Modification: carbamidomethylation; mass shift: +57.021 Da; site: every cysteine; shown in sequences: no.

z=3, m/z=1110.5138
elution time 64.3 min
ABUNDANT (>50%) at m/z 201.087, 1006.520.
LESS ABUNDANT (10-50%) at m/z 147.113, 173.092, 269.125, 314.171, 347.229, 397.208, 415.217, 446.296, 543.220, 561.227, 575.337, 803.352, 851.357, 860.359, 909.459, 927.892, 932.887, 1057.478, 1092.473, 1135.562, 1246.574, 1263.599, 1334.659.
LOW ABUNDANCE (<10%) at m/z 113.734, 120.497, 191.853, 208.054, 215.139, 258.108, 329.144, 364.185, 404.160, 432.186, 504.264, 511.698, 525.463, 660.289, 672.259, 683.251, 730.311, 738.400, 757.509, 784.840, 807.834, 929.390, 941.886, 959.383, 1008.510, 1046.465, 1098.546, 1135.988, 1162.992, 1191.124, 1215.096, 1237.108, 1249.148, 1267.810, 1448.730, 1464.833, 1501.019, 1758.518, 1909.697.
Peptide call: AEITFDDHKN[+0.9840]GSCGVSYIAQEPGNYEVSIK (very strong, 99%)
Modified residues: deamidation on N10 | Chemical formula: C144H217N37O52S | Theoretical neutral mass: 3328.5194 Da | Mass error: +0.1 ppm | Explained intensity: 67% | Neutral mass: 3328.520 Da
Peak labels: y9 at 1006.520, b2 at 201.087, y12 at 1334.659, y10 at 1135.562, y3 at 347.229, y4 at 446.296, b17-H2O++ at 932.887, y11-NH3 at 1246.574, b3 at 314.171, a2 at 173.092, b4 at 415.217, b4-H2O at 397.208, internal PGNYE at 561.227, y11 at 1263.599, b16-H2O++ at 851.357, y1 at 147.113, b9 at 1057.478, internal PGN at 269.125, y5 at 575.337, y8 at 909.459, b16++ at 860.359, internal QE at 258.108, internal AQE at 329.144, y6 at 738.400, internal SYI at 364.185, y4-NH3++ at 215.139, b17++ at 941.886, internal PGNY at 432.186, b15-H2O++ at 807.834, b8 at 929.390, internal SCGV at 404.160

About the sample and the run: The specimen is from Homo sapiens. Conditions of this sample: clinical group: histologically normal; time: adult; material: spinal cord; extract: basic reversed-phase peptide fractionation; method: basic reversed-phase fractionation, LTQ Orbitrap Elite; fraction: 05. Digestion was done with trypsin. Fragmentation mode: HCD.